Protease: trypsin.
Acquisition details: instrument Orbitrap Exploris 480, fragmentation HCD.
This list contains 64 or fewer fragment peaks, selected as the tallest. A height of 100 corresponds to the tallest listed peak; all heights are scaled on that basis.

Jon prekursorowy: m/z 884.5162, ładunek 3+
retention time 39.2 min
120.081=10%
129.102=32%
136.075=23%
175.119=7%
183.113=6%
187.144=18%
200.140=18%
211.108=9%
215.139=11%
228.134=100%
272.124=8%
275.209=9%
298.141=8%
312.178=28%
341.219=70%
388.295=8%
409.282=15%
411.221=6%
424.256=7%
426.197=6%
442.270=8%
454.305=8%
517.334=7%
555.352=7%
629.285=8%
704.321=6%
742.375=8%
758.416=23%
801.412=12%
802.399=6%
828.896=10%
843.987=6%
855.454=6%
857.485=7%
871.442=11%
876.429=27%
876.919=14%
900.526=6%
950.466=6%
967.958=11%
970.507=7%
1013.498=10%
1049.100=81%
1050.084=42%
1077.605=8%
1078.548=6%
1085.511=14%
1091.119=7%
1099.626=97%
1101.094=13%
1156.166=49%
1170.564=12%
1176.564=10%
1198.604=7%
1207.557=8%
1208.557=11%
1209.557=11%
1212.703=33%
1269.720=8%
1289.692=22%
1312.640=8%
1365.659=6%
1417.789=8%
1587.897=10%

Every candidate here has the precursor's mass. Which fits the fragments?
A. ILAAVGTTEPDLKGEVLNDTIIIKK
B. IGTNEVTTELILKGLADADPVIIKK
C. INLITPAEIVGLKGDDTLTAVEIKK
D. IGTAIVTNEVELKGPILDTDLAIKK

C
Counting the matched b and y ions gives 3 for A, 3 for B, 17 for C and 5 for D.

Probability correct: 99%
Ion assignments:
m/z 129.102: y1-H2O
m/z 187.144: int(IT-CO)
m/z 200.140: a2
m/z 211.108: b2-NH3
m/z 215.139: int(IT)
m/z 228.134: b2
m/z 275.209: y2
m/z 298.141: int(PAE)
m/z 341.219: b3
m/z 388.295: y3
m/z 411.221: int(PAEI)
m/z 442.270: int(NLIT)
m/z 454.305: b4
m/z 517.334: y4
m/z 555.352: b5
m/z 843.987: y16(2+)
m/z 900.526: y17(2+)
m/z 1049.100: y20(2+)
m/z 1091.119: y21-NH3(2+)
m/z 1099.626: y21(2+)
m/z 1156.166: y22(2+)
m/z 1212.703: y23(2+)
m/z 1269.720: y24(2+)
m/z 1289.692: y12
m/z 1417.789: y13
m/z 1587.897: y15